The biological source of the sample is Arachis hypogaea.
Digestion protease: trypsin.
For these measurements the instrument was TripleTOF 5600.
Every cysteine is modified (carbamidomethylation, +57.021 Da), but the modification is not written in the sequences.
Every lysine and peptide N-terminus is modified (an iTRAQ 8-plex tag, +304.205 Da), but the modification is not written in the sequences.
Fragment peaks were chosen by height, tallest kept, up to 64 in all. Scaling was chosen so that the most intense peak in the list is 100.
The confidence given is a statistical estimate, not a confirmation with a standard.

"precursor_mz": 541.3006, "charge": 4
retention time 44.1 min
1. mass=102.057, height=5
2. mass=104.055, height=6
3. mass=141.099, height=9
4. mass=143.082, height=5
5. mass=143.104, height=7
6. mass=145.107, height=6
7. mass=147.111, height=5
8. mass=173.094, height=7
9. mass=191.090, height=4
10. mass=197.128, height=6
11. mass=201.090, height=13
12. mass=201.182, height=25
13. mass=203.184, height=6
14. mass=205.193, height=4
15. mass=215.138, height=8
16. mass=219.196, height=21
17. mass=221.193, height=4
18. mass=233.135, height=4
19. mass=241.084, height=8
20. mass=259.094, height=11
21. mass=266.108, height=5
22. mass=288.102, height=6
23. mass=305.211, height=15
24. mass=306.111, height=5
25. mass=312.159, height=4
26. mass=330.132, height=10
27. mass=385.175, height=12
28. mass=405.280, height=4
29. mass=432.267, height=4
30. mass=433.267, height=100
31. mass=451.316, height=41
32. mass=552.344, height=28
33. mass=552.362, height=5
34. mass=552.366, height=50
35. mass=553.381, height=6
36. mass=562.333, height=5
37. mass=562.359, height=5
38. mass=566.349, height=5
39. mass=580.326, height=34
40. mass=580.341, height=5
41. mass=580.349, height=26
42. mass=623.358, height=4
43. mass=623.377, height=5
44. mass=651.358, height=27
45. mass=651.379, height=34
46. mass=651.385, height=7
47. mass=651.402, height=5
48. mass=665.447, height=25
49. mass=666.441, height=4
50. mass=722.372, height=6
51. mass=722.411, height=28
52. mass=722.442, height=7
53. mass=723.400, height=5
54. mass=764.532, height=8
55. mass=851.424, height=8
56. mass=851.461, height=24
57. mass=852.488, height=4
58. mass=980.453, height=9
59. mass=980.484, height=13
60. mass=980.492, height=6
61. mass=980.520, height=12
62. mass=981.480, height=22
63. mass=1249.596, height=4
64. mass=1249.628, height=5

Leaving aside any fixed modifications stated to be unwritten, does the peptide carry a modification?
No, none.

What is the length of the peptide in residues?
Number of residues: 14.

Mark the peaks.
y1 +K at 451.316; y2 +T at 552.366; y3 +L at 665.447; y4 +V at 764.532; b1 +Q at 433.267; b2 +F at 580.341; b3 +A at 651.379; b4 +A at 722.411; b5 +E at 851.461; b6 +E at 980.492; b2-H2O at 562.333; b9-H2O at 1249.628; a1 at 405.280; a2 at 552.344; a3 at 623.377; int(AA) at 143.082; int(LT-H2O) at 197.128; int(LT) at 215.138; int(EE) at 259.094; int(SSM-H2O) at 288.102; int(SSM) at 306.111; imm. M at 104.055; tag ion at 305.211

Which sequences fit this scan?
QFAAEEISSMVLTK
How sure: secure
Close rivals: none